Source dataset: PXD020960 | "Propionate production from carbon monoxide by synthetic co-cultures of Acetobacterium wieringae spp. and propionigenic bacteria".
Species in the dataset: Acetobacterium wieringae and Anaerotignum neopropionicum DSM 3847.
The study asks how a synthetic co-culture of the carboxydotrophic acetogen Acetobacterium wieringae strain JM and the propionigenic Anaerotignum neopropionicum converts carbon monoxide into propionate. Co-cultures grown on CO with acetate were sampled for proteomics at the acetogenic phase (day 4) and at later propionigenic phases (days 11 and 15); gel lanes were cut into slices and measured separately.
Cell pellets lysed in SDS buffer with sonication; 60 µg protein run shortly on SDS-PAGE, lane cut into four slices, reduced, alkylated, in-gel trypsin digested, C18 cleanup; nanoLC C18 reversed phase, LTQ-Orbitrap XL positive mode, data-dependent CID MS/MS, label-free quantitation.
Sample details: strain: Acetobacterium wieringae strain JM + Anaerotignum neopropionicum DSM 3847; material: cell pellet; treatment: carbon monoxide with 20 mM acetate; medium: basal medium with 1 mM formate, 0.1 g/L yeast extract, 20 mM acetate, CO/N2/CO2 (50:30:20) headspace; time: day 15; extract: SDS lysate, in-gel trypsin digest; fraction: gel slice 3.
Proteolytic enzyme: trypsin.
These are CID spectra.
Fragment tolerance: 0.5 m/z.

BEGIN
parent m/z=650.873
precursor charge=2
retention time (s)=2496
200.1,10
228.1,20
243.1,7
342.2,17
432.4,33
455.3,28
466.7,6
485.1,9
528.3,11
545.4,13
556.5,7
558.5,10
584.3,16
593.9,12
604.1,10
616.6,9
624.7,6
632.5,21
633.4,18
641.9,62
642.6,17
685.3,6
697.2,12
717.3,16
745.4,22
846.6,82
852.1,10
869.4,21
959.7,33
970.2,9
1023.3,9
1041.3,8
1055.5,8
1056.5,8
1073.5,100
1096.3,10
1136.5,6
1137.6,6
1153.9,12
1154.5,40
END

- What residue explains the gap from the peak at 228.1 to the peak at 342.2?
  With a residue mass of 114.0, asparagine (N) matches the gap of 114.1.

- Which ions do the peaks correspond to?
  y4 432.4
y5 +I 545.4
y6 +A 616.6
y7 +E 745.4
y8 +T 846.6
y9 +L 959.7
y10 +N 1073.5
y11++ +L 593.9
b2 +NL 228.1
b3 +N 342.2
b4 +L 455.3
b5 +T 556.5
b6 +E 685.3
b8 +AI 869.4
b10 +TA 1041.3
b11 +I 1154.5
y2-NH3 243.1
y10-H2O 1055.5
y10-NH3 1056.5
b11-H2O 1136.5
a2 200.1
a5 or y5-NH3 528.3
parent-H2O++ 641.9

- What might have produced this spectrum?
  NLNLTEAITAIK [90%]

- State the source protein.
  Bifunctional folate synthesis protein (folK, A0ABY6HBX2, Acetobacterium wieringae), residues 134 to 145 (other genes whose proteins hold it: 1).

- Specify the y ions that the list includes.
  y4, y5, y6, y7, y8, y9, y10 and y11.

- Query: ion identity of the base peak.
  m/z 1073.5: y10, the last 10 residues (NLTEAITAIK), charge 1+.

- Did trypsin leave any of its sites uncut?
  No.